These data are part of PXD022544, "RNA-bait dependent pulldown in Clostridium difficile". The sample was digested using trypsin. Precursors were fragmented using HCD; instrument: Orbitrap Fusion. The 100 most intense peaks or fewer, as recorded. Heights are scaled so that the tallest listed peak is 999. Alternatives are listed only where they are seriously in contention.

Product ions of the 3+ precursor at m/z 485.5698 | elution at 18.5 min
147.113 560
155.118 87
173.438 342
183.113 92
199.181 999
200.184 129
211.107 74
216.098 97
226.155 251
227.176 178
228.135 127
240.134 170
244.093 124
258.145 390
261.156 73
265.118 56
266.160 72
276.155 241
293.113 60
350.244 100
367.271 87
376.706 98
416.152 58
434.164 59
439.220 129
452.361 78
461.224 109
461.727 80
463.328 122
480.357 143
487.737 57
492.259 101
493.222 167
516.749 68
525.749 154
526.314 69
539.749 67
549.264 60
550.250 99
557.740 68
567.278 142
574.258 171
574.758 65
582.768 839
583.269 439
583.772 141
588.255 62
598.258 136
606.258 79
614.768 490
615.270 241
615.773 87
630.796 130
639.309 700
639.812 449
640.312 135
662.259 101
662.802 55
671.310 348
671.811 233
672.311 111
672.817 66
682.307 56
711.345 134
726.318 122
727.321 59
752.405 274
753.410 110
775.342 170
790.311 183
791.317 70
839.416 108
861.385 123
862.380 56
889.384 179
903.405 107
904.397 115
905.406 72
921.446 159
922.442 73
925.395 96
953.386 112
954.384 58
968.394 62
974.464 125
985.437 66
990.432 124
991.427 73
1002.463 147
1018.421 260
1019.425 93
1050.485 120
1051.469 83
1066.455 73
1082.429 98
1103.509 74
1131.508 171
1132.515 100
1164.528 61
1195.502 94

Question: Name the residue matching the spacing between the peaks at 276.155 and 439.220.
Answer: They sit 163.065 apart, and that matches tyrosine (Y) (residue mass 163.063).

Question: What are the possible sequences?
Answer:
1. ILNEM(+15.99)RDQYEK [near certain]

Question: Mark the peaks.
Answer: y1 147.113; a2 199.181; a2 isotope 200.184; y3-H2O²⁺ 211.107; b2 227.176; y2-H2O 258.145; y2 276.155; y3 439.220; y7-CH4SO²⁺ 461.224; y7-CH4SO²⁺ isotope 461.727; y7²⁺ 493.222; y8-CH4SO²⁺ 525.749; y4-H2O 549.264; y4-NH3 550.250; y8²⁺ 557.740; y4 567.278; y9-CH4SO²⁺ 582.768; y9-CH4SO²⁺ isotope 583.269; y9-CH4SO²⁺ 2nd isotope 583.772; y9-NH3²⁺ 606.258; y9²⁺ 614.768; y9²⁺ isotope 615.270; y9²⁺ 2nd isotope 615.773; y10-CH4SO²⁺ 639.309; y10-CH4SO²⁺ isotope 639.812; y10-CH4SO²⁺ 2nd isotope 640.312; y10-NH3²⁺ 662.802; y10²⁺ 671.310; y10²⁺ isotope 671.811; y10²⁺ 2nd isotope 672.311; y10²⁺ 3rd isotope 672.817; y5 682.307; y7-CH4SO 921.446; y7-CH4SO isotope 922.442; y7 985.437; y8-CH4SO 1050.485; y9-CH4SO 1164.528